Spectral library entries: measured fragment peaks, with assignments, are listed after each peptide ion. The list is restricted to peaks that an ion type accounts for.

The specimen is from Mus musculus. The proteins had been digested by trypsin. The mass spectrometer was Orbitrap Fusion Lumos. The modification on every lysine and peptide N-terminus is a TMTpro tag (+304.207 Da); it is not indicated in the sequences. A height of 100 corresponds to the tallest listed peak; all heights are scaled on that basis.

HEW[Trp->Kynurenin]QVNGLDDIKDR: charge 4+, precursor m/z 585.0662
    110.072  12 (imm. H)
    175.118  42 (y1)
    221.640  31 (b1(2+))
    305.214  18 (cleaved tag)
    414.278  42 (a1)
    442.273  70 (b1)
    543.320  6 (a2)
    571.316  46 (b2)
    705.421  6 (y3-NH3)
    743.376  6 (b3-H2O)
    761.390  100 (b3)
    835.533  26 (y4)
    861.454  16 (a4)
    871.438  18 (b4-H2O)
    889.448  58 (b4)
    950.560  24 (y5)
    988.514  7 (b5)
    1065.584  18 (y6)
    1235.691  37 (y8)
    1332.710  20 (y9-NH3)
    1349.734  83 (y9)
    1448.802  53 (y10)
    1559.837  22 (y11-NH3)
    1576.860  18 (y11)
P(correct): 0.90

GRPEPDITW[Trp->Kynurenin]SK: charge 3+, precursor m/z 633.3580
    213.087  8 (internal PD)
    305.214  15 (cleaved tag)
    451.319  21 (y1)
    501.309  11 (b2-NH3)
    538.351  36 (y2)
    711.398  10 (y3-NH3)
    727.406  16 (b4-NH3)
    744.431  36 (b4)
    829.471  21 (y4)
    939.485  15 (b6-NH3)
    942.556  26 (y5)
    956.510  100 (b6)
    1154.633  15 (y7)
    1170.638  8 (b8)
    1360.716  27 (b9)
    1447.747  17 (b10)
P(correct): 0.90